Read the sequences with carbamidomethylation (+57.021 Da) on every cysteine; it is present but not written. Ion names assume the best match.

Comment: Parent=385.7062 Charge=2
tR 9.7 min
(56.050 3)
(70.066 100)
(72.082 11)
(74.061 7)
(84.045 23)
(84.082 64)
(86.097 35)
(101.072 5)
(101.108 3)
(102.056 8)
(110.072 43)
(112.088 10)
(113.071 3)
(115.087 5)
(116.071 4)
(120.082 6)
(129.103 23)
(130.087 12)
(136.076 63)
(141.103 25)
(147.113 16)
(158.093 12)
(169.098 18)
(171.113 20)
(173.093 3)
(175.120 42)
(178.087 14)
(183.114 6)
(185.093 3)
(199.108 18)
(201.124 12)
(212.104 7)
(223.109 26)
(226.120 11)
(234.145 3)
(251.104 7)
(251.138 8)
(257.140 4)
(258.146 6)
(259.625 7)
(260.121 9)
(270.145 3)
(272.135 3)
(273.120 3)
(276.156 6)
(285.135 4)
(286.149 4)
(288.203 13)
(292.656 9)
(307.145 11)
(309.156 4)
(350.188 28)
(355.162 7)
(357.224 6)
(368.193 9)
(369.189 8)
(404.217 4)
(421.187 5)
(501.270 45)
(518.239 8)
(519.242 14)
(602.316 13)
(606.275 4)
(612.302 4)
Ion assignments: y1+ (147.113) | y2+ (276.156) | y3+ (404.217) | y4+ (501.270) | y4++ (251.138) | y5+ (602.316) | y6++ (350.188) | b2+ (169.098) | b3+ (270.145) | y1-H2O+ (129.103) | y1-NH3+ (130.087) | y2-H2O+ (258.146) | y5-H2O++ (292.656) | a2+ (141.103) | int PQE (355.162) | Imm-P (70.066) | Imm-T (74.061) | Imm-E-H2O (84.045) | Imm-K-NH3 (84.082) | Imm-Q (101.072) | Imm-K (101.108) | Imm-E (102.056)
Proposed sequence: APTPQEK
Assignment confidence: 99%
Next best: nothing close
PTMs: none
Calculated mass: 769.3970 Da
Error: +1.1 ppm
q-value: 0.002
From protein: General transcription factor IIF subunit 1 (GTF2F1, P35269)
Protein positions: 329-335
Species: Homo sapiens
Neutral mass: 769.398 Da

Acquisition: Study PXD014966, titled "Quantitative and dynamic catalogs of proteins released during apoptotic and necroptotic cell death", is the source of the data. Biological source: Homo sapiens. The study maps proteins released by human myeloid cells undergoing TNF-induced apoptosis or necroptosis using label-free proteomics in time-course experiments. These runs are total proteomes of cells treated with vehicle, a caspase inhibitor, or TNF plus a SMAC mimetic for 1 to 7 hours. Recorded for this sample: time: 7 h; method: label-free. Protease for the digest: trypsin. Fragmentation: HCD.